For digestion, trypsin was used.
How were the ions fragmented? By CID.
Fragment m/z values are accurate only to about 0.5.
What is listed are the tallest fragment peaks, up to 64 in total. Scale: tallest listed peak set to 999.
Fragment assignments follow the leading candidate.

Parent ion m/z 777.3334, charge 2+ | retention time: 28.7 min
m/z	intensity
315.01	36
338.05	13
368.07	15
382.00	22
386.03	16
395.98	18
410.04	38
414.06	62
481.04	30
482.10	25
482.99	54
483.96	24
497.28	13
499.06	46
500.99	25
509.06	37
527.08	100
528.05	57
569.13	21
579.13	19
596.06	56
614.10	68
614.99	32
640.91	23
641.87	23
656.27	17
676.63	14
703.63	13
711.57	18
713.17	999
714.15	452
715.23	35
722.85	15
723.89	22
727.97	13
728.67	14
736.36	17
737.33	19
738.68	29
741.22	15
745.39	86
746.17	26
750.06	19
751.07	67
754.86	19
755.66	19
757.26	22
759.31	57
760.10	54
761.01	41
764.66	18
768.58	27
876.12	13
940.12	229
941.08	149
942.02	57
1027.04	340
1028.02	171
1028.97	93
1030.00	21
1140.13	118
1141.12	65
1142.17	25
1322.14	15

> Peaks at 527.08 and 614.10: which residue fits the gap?
The observed gap, 87.02, agrees with the residue mass of serine (S), 87.03.

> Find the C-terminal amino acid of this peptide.
Arginine, R.

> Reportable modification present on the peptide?
Yes: oxidation on M11 and oxidation on M12.

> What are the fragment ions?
{"y5+": 640.91, "y8+ +PSD": 940.12, "y9+ +S": 1027.04, "y10+ +I": 1140.13, "y13++ +ADV": 713.17, "b4+": 315.01, "b5+ +V": 414.06, "b6+ +I": 527.08, "b7+ +S": 614.10, "b6-H2O+": 509.06, "b7-H2O+": 596.06, "a6+": 499.06, "b7+ iso1": 614.99, "y8+ iso1": 941.08, "y9+ iso1": 1028.02, "y10+ iso1": 1141.12}

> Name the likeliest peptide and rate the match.
AGADVISPSDM[Oxidation]M[Oxidation]DGR
Match probability: 99%